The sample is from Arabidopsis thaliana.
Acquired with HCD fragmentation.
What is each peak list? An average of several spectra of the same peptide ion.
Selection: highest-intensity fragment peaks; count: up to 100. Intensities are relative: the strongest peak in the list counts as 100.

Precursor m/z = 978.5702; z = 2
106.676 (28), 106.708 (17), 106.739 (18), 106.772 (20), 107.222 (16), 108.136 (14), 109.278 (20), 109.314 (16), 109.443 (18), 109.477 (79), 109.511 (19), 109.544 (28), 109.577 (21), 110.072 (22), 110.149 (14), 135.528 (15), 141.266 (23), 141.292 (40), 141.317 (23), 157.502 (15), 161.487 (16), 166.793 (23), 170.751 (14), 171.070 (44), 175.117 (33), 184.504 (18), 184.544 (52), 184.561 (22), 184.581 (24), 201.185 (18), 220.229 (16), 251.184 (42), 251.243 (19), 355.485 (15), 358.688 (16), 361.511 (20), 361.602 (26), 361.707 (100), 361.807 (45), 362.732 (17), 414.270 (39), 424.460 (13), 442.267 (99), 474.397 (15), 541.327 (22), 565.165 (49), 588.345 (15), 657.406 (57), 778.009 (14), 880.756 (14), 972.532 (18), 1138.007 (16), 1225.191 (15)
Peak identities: 442.267 -> b1, 657.406 -> y6, 414.270 -> a1, 175.117 -> y1, 110.072 -> imm(H), 541.327 -> b2, 972.532 -> b6
Candidate sequences: {"[iTRAQ8plex]-HVVFGQVVEGLNVVR": "high"}
PTMs: an iTRAQ 8-plex tag on the N-terminus
Molecular formula: C82[13C]7H146N25[15N]O23
Explained intensity: 20%
Bonds covered: 5 of 14
Source protein: Peptidyl-prolyl cis-trans isomerase CYP19-1 (CYP19-1, Q38900)
Organism: Arabidopsis thaliana